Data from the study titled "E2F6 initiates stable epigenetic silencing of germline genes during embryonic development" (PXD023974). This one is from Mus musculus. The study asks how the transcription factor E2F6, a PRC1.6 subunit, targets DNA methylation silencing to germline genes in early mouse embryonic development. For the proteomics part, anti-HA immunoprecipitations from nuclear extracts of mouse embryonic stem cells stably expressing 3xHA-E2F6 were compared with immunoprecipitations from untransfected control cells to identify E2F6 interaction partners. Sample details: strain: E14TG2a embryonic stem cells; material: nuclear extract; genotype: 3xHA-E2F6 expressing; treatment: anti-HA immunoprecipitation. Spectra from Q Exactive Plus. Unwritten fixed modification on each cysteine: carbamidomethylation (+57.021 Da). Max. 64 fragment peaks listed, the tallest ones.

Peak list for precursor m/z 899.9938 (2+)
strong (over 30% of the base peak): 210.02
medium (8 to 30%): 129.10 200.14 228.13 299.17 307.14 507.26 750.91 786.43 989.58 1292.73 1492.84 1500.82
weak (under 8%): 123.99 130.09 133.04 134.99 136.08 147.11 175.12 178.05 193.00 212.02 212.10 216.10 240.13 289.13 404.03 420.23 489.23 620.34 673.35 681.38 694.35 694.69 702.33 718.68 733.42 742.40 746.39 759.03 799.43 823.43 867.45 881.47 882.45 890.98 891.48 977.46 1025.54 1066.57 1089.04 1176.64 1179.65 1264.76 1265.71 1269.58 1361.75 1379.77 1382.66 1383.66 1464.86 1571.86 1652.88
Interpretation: NIAPNISRAEIISLCK 99%
Calculated monoisotopic mass: 1797.9771 Da | Error: -2.3 ppm | Share of listed intensity explained: 53% | Cleavages seen: 9 of 15 | Species: Mus musculus | Order not fixed by the main ion series: N1-I2, P4-I6, S7-E10
What each peak is:
129.10  y(1)-H2O
130.09  y(1)-NH3
133.04  immonium C(cam)
147.11  y(1)
200.14  a(2)
212.10  int. PN
228.13  b(2)
289.13  y(2)-H2O
299.17  b(3)
307.14  y(2)
420.23  y(3)
507.26  y(4)
620.34  y(5)
681.38  b(13)-H2O 2+
733.42  y(6)
742.40  y(13)-NH3 2+
750.91  y(13) 2+
786.43  y(14) 2+
890.98  precursor-H2O 2+
891.48  precursor-NH3 2+
1066.57  b(10)
1176.64  y(10)
1179.65  b(11)
1292.73  b(12)
1361.75  b(13)-H2O
1379.77  b(13)
1464.86  a(14)
1492.84  b(14)
1500.82  y(13)
1571.86  y(14)
1652.88  b(15)